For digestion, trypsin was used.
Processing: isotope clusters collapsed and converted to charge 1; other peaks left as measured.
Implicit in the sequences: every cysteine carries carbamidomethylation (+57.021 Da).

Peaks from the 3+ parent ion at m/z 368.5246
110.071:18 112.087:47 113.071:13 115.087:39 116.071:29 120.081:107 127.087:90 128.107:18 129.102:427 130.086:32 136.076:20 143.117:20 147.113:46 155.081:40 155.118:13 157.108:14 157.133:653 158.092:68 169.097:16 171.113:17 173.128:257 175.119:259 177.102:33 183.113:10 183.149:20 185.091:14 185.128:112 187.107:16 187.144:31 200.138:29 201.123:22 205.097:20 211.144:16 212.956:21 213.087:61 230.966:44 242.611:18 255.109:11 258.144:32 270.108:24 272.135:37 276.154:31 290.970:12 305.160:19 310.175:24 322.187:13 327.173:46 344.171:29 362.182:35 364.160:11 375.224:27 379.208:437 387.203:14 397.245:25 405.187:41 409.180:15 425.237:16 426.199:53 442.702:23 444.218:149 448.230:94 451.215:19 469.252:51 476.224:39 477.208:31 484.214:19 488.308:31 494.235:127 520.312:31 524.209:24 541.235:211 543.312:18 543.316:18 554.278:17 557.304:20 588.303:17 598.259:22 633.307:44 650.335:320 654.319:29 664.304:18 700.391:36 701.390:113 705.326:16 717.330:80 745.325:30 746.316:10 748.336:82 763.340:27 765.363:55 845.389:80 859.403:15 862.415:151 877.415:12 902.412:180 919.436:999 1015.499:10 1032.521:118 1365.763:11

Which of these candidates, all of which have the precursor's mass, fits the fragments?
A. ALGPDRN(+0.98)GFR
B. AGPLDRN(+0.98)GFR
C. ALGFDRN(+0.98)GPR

The answer is A. Per candidate, the matched b and y ions number 10 for A, 7 for B and 6 for C.

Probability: 0.99
Identified fragments: 112.087 [R-NH3 immonium], 120.081 [F immonium], 127.087 [internal GP-CO], 143.117 [internal LG-CO], 155.081 [internal GP], 157.108 [y1-H2O], 157.133 [a2], 158.092 [y1-NH3], 171.113 [internal LG], 175.119 [y1], 177.102 [internal GF-CO], 185.091 [internal PD-CO], 185.128 [b2], 205.097 [internal GF], 213.087 [internal PD], 270.108 [internal GPD], 272.135 [internal DR], 305.160 [y2-NH3], 322.187 [y2], 362.182 [y3-NH3], 379.208 [y3], 451.215 [y8-H2O++], 476.224 [y4-H2O], 477.208 [y4-NH3], 484.214 [internal PDRN(+0.98)], 494.235 [y4], 541.235 [internal PDRN(+0.98)G], 633.307 [y5-NH3], 650.335 [y5], 748.336 [y6-NH3], 765.363 [y6], 845.389 [y7-NH3], 862.415 [y7], 902.412 [y8-NH3], 919.436 [y8], 1015.499 [y9-NH3], 1032.521 [y9]